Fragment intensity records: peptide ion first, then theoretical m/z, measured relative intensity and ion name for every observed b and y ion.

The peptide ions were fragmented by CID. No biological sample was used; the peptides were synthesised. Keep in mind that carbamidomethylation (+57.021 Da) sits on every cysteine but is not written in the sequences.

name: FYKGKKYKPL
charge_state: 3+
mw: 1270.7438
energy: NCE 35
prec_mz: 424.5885
mz_values: [132.102,229.155,311.139,312.679,324.708,357.250,376.726,388.755,417.266,439.234,458.258,481.313,496.255,520.313,522.305,562.845,570.832,624.350,648.408,752.445,833.524,915.509,1043.604]
intensity_values: [2.00,32.01,11.00,10.00,30.00,7.00,29.00,4.00,18.99,2.00,6.00,100.00,5.00,27.00,32.01,89.01,14.00,18.01,13.00,3.00,8.00,1.00,1.00]
annotation: ["y1","y2","b2","b5²⁺","y5²⁺","y3","b6²⁺","y6²⁺","y7²⁺","b3","b7²⁺","y8²⁺","b4","y4","b8²⁺","y9²⁺","b9²⁺","b5","y5","b6","y7","b7","b8"]

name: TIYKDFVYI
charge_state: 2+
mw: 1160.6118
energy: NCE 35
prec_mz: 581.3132
mz_values: [215.139,295.165,378.202,394.234,434.234,474.247,506.297,515.766,541.302,621.324,656.329,768.393,784.424,867.461,947.487,1030.524]
intensity_values: [20.00,43.99,3.00,2.00,2.00,2.00,10.00,58.98,2.00,1.00,1.00,4.00,6.00,81.01,100.00,41.99]
annotation: ["b2","y2","b3","y3","b7²⁺","y7²⁺","b4","b8²⁺","y4","b5","y5","b6","y6","b7","y7","b8"]

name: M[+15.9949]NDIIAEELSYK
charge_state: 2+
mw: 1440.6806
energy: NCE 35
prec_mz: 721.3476
mz_values: [262.086,310.176,377.113,397.208,490.197,510.292,590.808,603.281,639.335,647.830,674.318,768.377,803.360,839.415,932.403,952.499,1045.487,1065.583,1132.519,1180.610,1294.652,1295.582]
intensity_values: [9.00,4.00,25.00,13.00,37.01,10.00,2.00,27.00,20.00,2.00,8.00,26.00,7.00,95.02,6.00,100.00,9.00,25.00,4.00,14.00,3.00,3.00]
annotation: ["b2","y2","b3","y3","b4","y4","y10²⁺","b5","y5","y11²⁺","b6","y6","b7","y7","b8","y8","b9","y9","b10","y10","y11","b11"]

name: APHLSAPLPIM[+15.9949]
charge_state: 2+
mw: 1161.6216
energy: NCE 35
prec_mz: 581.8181
mz_values: [166.053,279.137,376.190,419.240,442.753,489.274,499.295,506.272,586.327,657.364,744.396,787.446,884.499,997.583]
intensity_values: [3.00,3.00,89.01,2.00,6.00,1.00,6.00,5.00,6.00,5.00,2.00,100.00,2.00,29.00]
annotation: ["y1","y2","y3","b4","b9²⁺","y4","b10²⁺","b5","y5","y6","y7","b8","b9","b10"]

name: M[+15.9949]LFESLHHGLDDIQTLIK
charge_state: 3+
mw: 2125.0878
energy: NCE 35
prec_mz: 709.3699
mz_values: [260.197,261.127,358.239,373.281,408.195,474.329,506.239,534.750,537.238,558.319,591.292,602.387,624.270,626.848,648.806,695.378,715.471,737.354,751.920,762.861,795.436,826.891,830.498,859.957,874.413,877.414,933.491,945.525,990.033,1011.472,1058.609,1115.631,1252.690]
intensity_values: [3.00,7.00,1.00,1.00,8.00,3.00,3.00,3.00,2.00,1.00,7.00,3.00,1.00,12.00,5.00,11.00,4.00,1.00,5.00,3.00,20.00,1.00,8.00,36.01,3.00,3.00,100.00,7.00,13.00,1.00,2.00,7.00,2.00]
annotation: ["y2","b2","y6²⁺","y3","b3","y4","b8²⁺","b9²⁺","b4","y10²⁺","b10²⁺","y5","b5","y11²⁺","b11²⁺","y12²⁺","y6","b6","y13²⁺","b13²⁺","y14²⁺","b14²⁺","y7","y15²⁺","b7","b15²⁺","y16²⁺","y8","y17²⁺","b8","y9","y10","y11"]

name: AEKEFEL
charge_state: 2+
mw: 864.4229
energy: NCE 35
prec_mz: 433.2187
mz_values: [132.102,201.087,261.145,329.182,367.671,397.700,408.213,458.225,537.255,605.293,665.350,734.336,794.393]
intensity_values: [18.99,28.00,6.00,3.00,30.00,1.00,4.00,4.00,8.00,16.00,68.99,100.00,4.00]
annotation: ["y1","b2","y2","b3","b6²⁺","y6²⁺","y3","b4","y4","b5","y5","b6","y6"]

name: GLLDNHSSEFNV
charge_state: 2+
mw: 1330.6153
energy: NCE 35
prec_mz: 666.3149
mz_values: [232.129,284.197,379.198,399.224,508.240,513.267,524.720,550.754,581.262,595.272,607.775,637.804,650.326,682.304,737.358,819.363,824.390,933.406,953.432,1048.433,1100.501,1161.517,1214.544]
intensity_values: [16.46,3.80,15.19,5.06,3.80,2.53,1.27,22.79,29.13,2.53,100.00,1.27,10.13,3.80,3.80,2.53,11.40,6.33,41.77,11.40,63.28,3.80,2.53]
annotation: ["y2","b3","y3","b4","y4","b5","y9²⁺","b10²⁺","y10²⁺","y5","b11²⁺","y11²⁺","b6","y6","b7","y7","b8","y8","b9","y9","b10","y10","b11"]

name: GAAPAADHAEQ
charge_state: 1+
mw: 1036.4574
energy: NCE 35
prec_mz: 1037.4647
mz_values: [439.230,484.215,554.257,599.242,670.279,691.316,741.316,762.353,838.369,891.396,909.406,980.443]
intensity_values: [2.00,22.00,1.00,6.00,17.00,33.01,3.00,66.99,91.99,100.00,41.99,6.00]
annotation: ["b6","y4","b7","y5","y6","b8","y7","b9","y8","b10","y9","y10"]

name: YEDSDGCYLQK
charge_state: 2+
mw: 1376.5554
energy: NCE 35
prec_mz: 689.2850
mz_values: [275.171,293.113,384.689,388.255,408.140,442.203,485.719,495.172,543.232,551.319,607.753,610.199,667.221,711.349,768.371,827.251,883.398,970.430,990.315,1085.457,1103.399,1214.499,1231.457]
intensity_values: [7.00,32.01,2.00,8.00,13.00,6.00,2.00,8.00,16.00,16.00,4.00,22.00,12.00,7.00,39.99,8.00,21.00,30.00,9.00,100.00,13.00,10.00,30.00]
annotation: ["y2","b2","y6²⁺","y3","b3","y7²⁺","y8²⁺","b4","y9²⁺","y4","y10²⁺","b5","b6","y5","y6","b7","y7","y8","b8","y9","b9","y10","b10"]

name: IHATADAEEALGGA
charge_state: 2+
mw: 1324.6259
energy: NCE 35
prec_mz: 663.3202
mz_values: [204.098,251.150,317.182,322.187,340.672,388.219,405.193,423.235,469.714,494.272,505.233,517.262,561.775,590.286,606.778,609.299,618.796,646.304,680.336,717.341,809.379,832.368,903.405,938.421,1004.453,1009.458,1075.490,1122.543,1179.564]
intensity_values: [9.00,3.00,17.00,2.00,2.00,12.00,2.00,3.00,10.00,5.00,58.01,22.00,56.98,68.02,5.00,37.99,91.99,23.00,13.00,6.00,24.00,5.00,3.00,32.01,2.00,81.98,2.00,100.00,8.00]
annotation: ["y3","b2","y4","b3","b7²⁺","y5","b8²⁺","b4","b9²⁺","b5","b10²⁺","y6","b11²⁺","b12²⁺","y13²⁺","b6","b13²⁺","y7","b7","y8","b8","y9","y10","b9","y11","b10","y12","b11","b12"]

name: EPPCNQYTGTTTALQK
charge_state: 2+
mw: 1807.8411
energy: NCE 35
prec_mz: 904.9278
mz_values: [275.171,388.255,459.293,460.756,560.340,661.388,663.338,726.288,762.436,791.880,819.457,840.406,889.351,920.505,990.399,1083.568,1211.627,1325.670,1350.563,1421.600,1485.700,1534.684,1582.753]
intensity_values: [6.10,21.95,19.51,3.66,20.73,28.05,2.44,2.44,12.19,100.00,65.87,6.10,4.88,68.31,1.22,64.65,29.27,10.97,1.22,2.44,1.22,2.44,4.88]
annotation: ["y2","y3","y4","y9²⁺","y5","y6","y12²⁺","b6","y7","y14²⁺","y8","y15²⁺","b7","y9","b8","y10","y11","y12","b12","b13","y13","b14","y14"]

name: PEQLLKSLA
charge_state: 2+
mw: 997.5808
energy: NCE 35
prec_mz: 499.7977
mz_values: [203.139,227.103,266.179,290.171,322.721,355.161,386.750,398.732,418.266,451.271,455.274,468.245,531.350,581.329,644.434,709.424,772.493,796.456,901.535,909.540]
intensity_values: [8.00,49.00,5.00,9.00,2.00,64.01,4.00,16.00,54.98,7.00,56.98,54.98,50.98,100.00,47.00,42.99,68.99,27.00,17.00,12.00]
annotation: ["y2","b2","y5²⁺","y3","y6²⁺","b3","y7²⁺","b7²⁺","y4","y8²⁺","b8²⁺","b4","y5","b5","y6","b6","y7","b7","y8","b8"]